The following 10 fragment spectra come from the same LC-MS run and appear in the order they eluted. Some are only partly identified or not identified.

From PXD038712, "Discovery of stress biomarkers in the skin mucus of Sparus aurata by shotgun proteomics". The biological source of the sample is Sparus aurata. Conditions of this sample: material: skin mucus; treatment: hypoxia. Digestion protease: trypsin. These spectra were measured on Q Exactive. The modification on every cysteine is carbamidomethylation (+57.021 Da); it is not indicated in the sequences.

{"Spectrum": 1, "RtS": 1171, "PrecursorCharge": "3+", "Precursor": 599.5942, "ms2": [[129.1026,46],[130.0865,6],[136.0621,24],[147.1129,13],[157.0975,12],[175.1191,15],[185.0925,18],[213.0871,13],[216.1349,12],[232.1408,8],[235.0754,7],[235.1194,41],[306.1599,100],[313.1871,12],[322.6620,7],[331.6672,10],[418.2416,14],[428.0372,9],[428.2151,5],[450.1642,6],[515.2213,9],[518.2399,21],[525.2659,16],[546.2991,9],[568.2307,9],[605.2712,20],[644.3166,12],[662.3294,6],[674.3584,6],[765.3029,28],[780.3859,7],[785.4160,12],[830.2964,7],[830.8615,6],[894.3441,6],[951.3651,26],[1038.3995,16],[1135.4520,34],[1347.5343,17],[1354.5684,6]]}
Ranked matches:
1) HPSKPDPSGECSPDMR - 0.99
Bonds covered: 11 of 15 | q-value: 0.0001 | From protein: Histone-binding protein RBBP7 (hdgfl3, A0A671UH27) | Residues whose order the peaks leave open: H1-P2, S3-K4, P5-D6, P13-D14
Fragment ions: y1 at 175.1191, y2 at 306.1599, y4 at 518.2399, y5 at 605.2712, y6 at 765.3029, y7 at 894.3441, y8 at 951.3651, y9 at 1038.3995, y10 at 1135.4520, y10(2+) at 568.2307, y12 at 1347.5343, b2 at 235.1194, b6 at 662.3294, b6(2+) at 331.6672, b6-18 at 644.3166, b6-18(2+) at 322.6620, internal-PS-28 at 157.0975, internal-PS at 185.0925, internal-PD at 213.0871, internal-SK at 216.1349, internal-PSK at 313.1871, internal-SKPD at 428.2151, internal-PSKPD at 525.2659

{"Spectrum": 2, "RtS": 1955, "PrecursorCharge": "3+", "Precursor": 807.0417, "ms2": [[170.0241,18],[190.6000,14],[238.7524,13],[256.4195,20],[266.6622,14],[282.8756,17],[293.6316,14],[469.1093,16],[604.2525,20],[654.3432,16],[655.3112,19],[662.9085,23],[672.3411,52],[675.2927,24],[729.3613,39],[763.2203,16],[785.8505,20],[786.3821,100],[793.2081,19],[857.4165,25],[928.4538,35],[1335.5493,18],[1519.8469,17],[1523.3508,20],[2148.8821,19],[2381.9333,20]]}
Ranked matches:
1) ETSSTETSQGQAAAAAAAGGPSGQQR - 0.60
Fragment ions: y6 at 672.3411, y7 at 729.3613, y8 at 786.3821, y9 at 857.4165, y10 at 928.4538, y6-17 at 655.3112

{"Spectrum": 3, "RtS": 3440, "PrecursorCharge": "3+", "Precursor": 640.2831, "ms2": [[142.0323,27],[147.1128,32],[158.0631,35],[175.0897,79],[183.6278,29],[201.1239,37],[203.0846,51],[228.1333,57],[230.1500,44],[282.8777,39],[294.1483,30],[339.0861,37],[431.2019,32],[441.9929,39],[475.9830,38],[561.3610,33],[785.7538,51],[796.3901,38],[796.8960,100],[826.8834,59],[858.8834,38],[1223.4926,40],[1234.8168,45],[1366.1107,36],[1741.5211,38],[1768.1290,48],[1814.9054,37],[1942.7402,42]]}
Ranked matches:
1) MAEQAERYEDMASLM[+15.9949]K - 0.85
Bonds covered: 4 of 15 | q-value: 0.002 | From protein: 14-3-3 domain-containing protein (ywhaz, A0A671TNW1) | Residues whose order the peaks leave open: M1-A2, E3-D10, M11-L14
Fragment ions: y1 at 147.1128, y2 at 294.1483, y14(2+) at 858.8834, b2 at 203.0846, b10 at 1223.4926, y2-64 at 230.1500, y14-64(2+) at 826.8834, a2 at 175.0897

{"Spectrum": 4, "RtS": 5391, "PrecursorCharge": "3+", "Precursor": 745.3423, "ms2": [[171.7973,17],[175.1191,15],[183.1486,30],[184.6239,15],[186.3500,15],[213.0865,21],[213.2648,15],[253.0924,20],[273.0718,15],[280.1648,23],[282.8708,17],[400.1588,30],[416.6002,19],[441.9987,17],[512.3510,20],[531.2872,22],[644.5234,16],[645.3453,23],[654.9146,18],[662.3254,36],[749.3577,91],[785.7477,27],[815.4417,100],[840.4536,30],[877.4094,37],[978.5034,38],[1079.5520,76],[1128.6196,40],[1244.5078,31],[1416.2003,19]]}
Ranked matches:
1) IFCCHGGLSPDLQSMEQVR - 0.90
Bonds covered: 6 of 18 | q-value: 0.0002 | From protein: Serine/threonine-protein phosphatase (LOC115571047, A0A671YKY9) | Residues whose order the peaks leave open: I1-D11, E16-V18
Fragment ions: y1 at 175.1191, y4 at 531.2872, y5 at 662.3254, y6 at 749.3577, y7 at 877.4094, b11 at 1244.5078

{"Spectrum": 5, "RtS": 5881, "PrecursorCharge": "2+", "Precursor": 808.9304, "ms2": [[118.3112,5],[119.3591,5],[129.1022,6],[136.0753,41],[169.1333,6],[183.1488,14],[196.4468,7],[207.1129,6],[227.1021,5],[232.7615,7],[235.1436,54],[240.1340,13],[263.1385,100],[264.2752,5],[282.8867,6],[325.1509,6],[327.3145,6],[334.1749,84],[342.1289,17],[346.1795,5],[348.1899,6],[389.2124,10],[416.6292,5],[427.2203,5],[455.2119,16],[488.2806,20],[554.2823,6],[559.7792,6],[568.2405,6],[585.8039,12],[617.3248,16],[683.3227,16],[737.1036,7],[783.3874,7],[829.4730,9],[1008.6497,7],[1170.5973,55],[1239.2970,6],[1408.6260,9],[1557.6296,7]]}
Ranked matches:
1) VYALPEDLVEVNQK - 0.99
Bonds covered: 7 of 13 | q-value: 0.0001 | From protein: Plastin-3 (LOC115568982, A0A671WPF7) | Residues whose order the peaks leave open: V1-Y2, P5-D7, L8-V9, N12-K14
Fragment ions: y3 at 389.2124, y4 at 488.2806, y5 at 617.3248, y7 at 829.4730, y10 at 1170.5973, y10(2+) at 585.8039, b2 at 263.1385, b3 at 334.1749, y1-18 at 129.1022, a2 at 235.1436, internal-PE at 227.1021, internal-PED at 342.1289, internal-YAL at 348.1899, internal-LPED at 455.2119, internal-PEDLV at 554.2823, internal-PEDLVE at 683.3227, Y immonium at 136.0753

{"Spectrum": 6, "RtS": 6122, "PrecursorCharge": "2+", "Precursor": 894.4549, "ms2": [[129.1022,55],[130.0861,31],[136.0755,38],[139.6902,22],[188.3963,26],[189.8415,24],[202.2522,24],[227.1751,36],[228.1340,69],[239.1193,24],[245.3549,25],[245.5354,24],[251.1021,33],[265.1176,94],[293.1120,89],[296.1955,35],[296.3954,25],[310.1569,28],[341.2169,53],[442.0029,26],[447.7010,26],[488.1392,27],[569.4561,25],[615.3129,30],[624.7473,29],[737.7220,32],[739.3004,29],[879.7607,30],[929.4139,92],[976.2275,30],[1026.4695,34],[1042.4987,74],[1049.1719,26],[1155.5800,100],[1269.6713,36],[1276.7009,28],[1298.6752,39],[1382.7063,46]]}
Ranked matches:
1) EYLNLLICEENHLK - 0.90
Bonds covered: 5 of 13 | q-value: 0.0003 | From protein: Periplakin (PPL, A0A671V0I1) | Residues whose order the peaks leave open: E1-Y2, N4-L5, C8-K14
Fragment ions: y7 at 929.4139, y8 at 1042.4987, y9 at 1155.5800, y11 at 1382.7063, b2 at 293.1120, y1-18 at 129.1022, y1-17 at 130.0861, b5-18 at 615.3129, a2 at 265.1176, internal-LNL at 341.2169, Y immonium at 136.0755

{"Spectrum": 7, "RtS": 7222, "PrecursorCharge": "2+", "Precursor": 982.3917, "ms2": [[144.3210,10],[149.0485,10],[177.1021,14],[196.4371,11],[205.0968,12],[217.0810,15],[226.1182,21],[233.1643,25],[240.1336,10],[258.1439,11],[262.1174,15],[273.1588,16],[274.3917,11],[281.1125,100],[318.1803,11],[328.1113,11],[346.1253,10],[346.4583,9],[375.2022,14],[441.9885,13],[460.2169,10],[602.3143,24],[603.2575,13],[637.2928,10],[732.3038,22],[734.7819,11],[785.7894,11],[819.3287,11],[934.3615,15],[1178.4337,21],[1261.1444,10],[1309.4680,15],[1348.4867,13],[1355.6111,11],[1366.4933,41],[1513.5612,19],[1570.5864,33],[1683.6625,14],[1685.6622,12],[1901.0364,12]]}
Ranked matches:
1) KEESEESDEDMGFGLFD - 0.99
Bonds covered: 11 of 16 | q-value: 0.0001 | From protein: Large ribosomal subunit protein P2 (RPLP2, A0A671YV01) | Residues whose order the peaks leave open: K1-E2, E3-E5, E9-D10, F16-D17
Fragment ions: y2 at 281.1125, b2 at 258.1439, b5 at 603.2575, b6 at 732.3038, b7 at 819.3287, b8 at 934.3615, b10 at 1178.4337, b11 at 1309.4680, b12 at 1366.4933, b13 at 1513.5612, b14 at 1570.5864, b14(2+) at 785.7894, b15 at 1683.6625, y6-18 at 637.2928, b2-18 at 240.1336, b12-18 at 1348.4867, internal-GF-28 at 177.1021, internal-GF at 205.0968, internal-ES at 217.0810, internal-GFG at 262.1174, internal-FGL at 318.1803, internal-EES-18 at 328.1113, internal-EES at 346.1253, internal-GFGL at 375.2022

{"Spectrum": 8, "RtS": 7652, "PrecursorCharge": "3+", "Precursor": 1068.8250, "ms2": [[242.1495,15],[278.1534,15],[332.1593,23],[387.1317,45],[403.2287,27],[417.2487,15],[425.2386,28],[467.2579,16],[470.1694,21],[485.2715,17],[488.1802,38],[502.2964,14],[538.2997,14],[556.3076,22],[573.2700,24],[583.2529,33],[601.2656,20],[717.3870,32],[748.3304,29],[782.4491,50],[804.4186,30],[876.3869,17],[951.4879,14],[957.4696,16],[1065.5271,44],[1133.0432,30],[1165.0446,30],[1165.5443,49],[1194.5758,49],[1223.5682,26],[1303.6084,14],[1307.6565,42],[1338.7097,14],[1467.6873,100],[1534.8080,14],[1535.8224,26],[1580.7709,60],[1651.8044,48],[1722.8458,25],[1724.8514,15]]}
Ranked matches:
1) CPETLFQPSFIGM[+15.9949]ESAGIHETTYNSIMK - 0.90
Bonds covered: 8 of 27 | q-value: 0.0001 | Residues whose order the peaks leave open: C1-E3, P8-I18, H19-E20, T21-I26, M27-K28
Fragment ions: y2 at 278.1534, y8 at 957.4696, y10 at 1223.5682, y21(2+) at 1165.0446, b3 at 387.1317, b4 at 488.1802, b5 at 601.2656, b6 at 748.3304, b7 at 876.3869, y21-64(2+) at 1133.0432, b4-18 at 470.1694, b5-18 at 583.2529, b11-17 at 1303.6084, a5 at 573.2700, internal-AGI at 242.1495, internal-PSF at 332.1593, y21(2+) isotope at 1165.5443

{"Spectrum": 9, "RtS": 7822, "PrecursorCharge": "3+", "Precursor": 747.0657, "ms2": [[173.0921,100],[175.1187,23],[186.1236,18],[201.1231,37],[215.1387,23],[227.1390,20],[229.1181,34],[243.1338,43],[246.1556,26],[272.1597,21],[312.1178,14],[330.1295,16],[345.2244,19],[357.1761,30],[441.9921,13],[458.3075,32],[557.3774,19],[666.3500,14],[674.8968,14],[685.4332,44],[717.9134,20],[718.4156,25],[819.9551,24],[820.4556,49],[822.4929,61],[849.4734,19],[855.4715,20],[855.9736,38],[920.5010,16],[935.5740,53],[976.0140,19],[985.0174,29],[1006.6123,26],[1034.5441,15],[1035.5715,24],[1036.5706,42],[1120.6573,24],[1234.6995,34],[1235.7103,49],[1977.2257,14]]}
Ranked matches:
1) TAVEEAGFSLNNALHQVLVAR - 0.99
Bonds covered: 16 of 20 | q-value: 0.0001 | From protein: Calpain-2 catalytic subunit (CAPN2, A0A671TFU1) | Residues whose order the peaks leave open: T1-A2, G7-F8, S9-L10
Fragment ions: y1 at 175.1187, y2 at 246.1556, y3 at 345.2244, y4 at 458.3075, y5 at 557.3774, y6 at 685.4332, y7 at 822.4929, y8 at 935.5740, y9 at 1006.6123, y10 at 1120.6573, y11 at 1234.6995, y13(2+) at 717.9134, y15(2+) at 819.9551, y16(2+) at 855.4715, b2 at 173.0921, b3 at 272.1597, internal-SL at 201.1231, internal-VE at 229.1181, internal-EEA-18 at 312.1178, internal-EEA at 330.1295, y13(2+) isotope at 718.4156, y16(2+) isotope at 855.9736, y11 isotope at 1235.7103

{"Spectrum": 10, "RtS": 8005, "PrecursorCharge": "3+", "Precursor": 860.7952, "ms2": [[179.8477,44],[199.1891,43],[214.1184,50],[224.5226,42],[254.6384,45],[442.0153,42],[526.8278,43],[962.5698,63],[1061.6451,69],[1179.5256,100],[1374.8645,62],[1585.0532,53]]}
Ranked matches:
1) VNPSRLPVVVGGLLDVDCSEDVIK - 0.60
Fragment ions: y10 at 1179.5256, b2 at 214.1184, b9 at 962.5698, b10 at 1061.6451